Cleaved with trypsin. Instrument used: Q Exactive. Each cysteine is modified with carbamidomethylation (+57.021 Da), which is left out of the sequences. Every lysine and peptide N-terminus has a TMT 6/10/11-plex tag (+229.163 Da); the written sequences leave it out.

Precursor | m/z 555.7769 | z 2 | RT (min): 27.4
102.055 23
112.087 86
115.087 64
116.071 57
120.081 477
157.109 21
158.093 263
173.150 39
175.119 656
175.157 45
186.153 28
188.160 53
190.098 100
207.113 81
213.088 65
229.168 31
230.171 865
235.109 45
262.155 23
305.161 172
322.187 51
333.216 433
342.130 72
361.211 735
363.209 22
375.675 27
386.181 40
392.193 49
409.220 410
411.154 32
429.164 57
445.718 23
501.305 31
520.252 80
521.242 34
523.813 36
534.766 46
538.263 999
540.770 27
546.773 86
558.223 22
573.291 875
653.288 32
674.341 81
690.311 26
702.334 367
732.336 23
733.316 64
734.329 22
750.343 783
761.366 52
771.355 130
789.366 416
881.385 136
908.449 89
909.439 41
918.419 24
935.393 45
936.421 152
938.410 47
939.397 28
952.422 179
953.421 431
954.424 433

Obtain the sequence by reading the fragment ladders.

From precursor m/z 555.7769 and charge 2+, the neutral mass comes to 1109.539 Da.

y series from the C-terminal end, starting value H2O + H+ (19.018):
y1 175.119: +156.101 = R
y2 322.187: +147.068 = F
y3 409.220: +87.033 = S
y4 538.263: +129.043 = E
y5 653.288: +115.025 = D
y6 750.343: +97.055 = P
From the end of the y ladder to the whole peptide (MH+): 360.20 = M with the terminal +229.16

Take a proton (1.007) as the start and read the b series from the N-terminus:
b1 361.211: +360.204 = M with the terminal +229.16
b3 573.291: +212.080 = possibly D + P (order not shown)
b4 702.334: +129.043 = E
b5 789.366: +87.032 = S
Interval from the last b ion to the full peptide (MH+ less H2O): 303.17 = possibly F + R (order not shown)

It matches MPDESFR, which is 1109.538 Da by calculation.

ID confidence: 99%
Explained peaks:
ion	m/z
y1	175.119
y2	322.187
y3	409.220
y4	538.263
y5	653.288
y6	750.343
y6(2+)	375.675
b1	361.211
b3	573.291
b4	702.334
b5	789.366
y1-18	157.109
y1-17	158.093
y2-17	305.161
y3-17	392.193
y4-18	520.252
y6-18	732.336
y6-17	733.316
b5-18	771.355
b6-18	918.419
a1	333.216
a4	674.341
a5	761.366
precursor-18(2+)	546.773
internal SF-28	207.113
internal PD	213.088
internal SF	235.109
internal PDE	342.130
internal PDES	429.164
immonium E	102.055
immonium R-17	112.087
immonium F	120.081
intact tag	230.171